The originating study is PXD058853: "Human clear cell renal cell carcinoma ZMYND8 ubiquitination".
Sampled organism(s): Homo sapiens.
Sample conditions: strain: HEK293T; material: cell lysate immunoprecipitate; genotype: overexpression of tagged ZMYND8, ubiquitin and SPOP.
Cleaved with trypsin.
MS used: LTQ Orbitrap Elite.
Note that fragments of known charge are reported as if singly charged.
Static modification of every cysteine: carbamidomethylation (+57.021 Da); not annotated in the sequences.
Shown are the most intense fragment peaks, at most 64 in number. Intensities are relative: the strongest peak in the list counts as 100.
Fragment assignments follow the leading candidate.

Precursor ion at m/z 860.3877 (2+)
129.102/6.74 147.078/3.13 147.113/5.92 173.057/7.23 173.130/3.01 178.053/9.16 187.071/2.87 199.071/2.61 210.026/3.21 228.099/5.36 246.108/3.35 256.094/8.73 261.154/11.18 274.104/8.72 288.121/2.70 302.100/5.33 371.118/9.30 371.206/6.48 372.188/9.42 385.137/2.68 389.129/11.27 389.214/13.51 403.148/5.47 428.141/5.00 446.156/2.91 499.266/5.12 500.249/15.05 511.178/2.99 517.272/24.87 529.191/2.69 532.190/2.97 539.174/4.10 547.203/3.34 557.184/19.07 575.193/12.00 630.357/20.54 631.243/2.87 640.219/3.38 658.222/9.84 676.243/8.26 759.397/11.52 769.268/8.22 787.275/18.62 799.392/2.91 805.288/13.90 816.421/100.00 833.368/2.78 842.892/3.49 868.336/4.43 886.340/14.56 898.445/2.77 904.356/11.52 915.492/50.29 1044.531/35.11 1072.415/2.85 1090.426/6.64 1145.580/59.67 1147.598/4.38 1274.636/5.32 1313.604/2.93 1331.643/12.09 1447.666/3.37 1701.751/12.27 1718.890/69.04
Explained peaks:
y_1 147.11
y_2 261.15
y_3 389.21
y_4 517.27
y_5 630.36
y_6 759.40
y_7 816.42
y_8 915.49
y_9 1044.53
y_10 1145.58
y_11 1274.64
y_12 1331.64
b_2 173.06
b_3 274.10
b_4 389.13
b_5 446.16
b_6 575.19
b_7 676.24
b_8 805.29
b_9 904.36
b_11 1090.43
y_1-H2O 129.10
y_3-H2O 371.21
y_3-NH3 372.19
y_4-H2O 499.27
y_4-NH3 500.25
y_7-NH3 799.39
b_3-H2O 256.09
b_4-H2O 371.12
b_5-H2O 428.14
b_6-H2O 557.18
b_7-H2O 658.22
b_8-H2O 787.28
b_9-H2O 886.34
b_11-H2O 1072.42
a_3 246.11
a_6 547.20
int. GE 187.07
int. GET 288.12
int. DGE 302.10
int. TDGE 403.15
Peptide matches:
  DGTDGETEVGEIQQNK 99%
Theoretical neutral mass: 1718.7595 Da
Precursor mass error: +0.8 ppm
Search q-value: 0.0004
Precursor neutral mass: 1718.761 Da